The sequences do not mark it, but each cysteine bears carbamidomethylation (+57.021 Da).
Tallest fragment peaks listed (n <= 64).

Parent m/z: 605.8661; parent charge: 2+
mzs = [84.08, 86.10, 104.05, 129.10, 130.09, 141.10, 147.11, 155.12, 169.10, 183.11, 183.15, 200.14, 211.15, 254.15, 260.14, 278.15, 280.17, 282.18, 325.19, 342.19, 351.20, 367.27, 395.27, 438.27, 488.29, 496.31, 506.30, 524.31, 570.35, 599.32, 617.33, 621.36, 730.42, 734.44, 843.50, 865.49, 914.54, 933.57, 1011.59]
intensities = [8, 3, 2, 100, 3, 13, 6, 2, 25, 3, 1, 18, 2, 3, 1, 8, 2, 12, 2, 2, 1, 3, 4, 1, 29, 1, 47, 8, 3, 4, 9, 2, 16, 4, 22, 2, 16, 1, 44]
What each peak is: 84.08: imm(K-NH3), 86.10: imm(L/I), 104.05: imm(M), 129.10: y1-H2O, 130.09: y1-NH3, 141.10: internal PA-CO, 147.11: y1, 169.10: internal PA, 183.11: b2-NH3, 183.15: internal PI-CO, 200.14: b2, 211.15: internal PI, 260.14: y2-H2O, 278.15: y2, 280.17: b3-NH3, 282.18: internal PAL, 342.19: internal PIM, 351.20: b4-NH3, 395.27: internal PALL, 488.29: y4, 506.30: y9^2, 524.31: internal PALLE, 570.35: y10^2, 599.32: y5-H2O, 617.33: y5, 621.36: internal PALLEP, 730.42: y6, 843.50: y7, 914.54: y8, 933.57: b9, 1011.59: y9
Peptide: AKPALLEPIMK, probability 99%
PTMs: none
Elemental formula: C56H99N13O14S
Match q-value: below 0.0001
Observed mass: 1209.718 Da
Residues whose order the peaks leave open: P8-I9

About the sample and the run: The sample is from Photorhabdus laumondii. The protein sample was treated with trypsin for digestion. The instrument in this experiment was Q Exactive.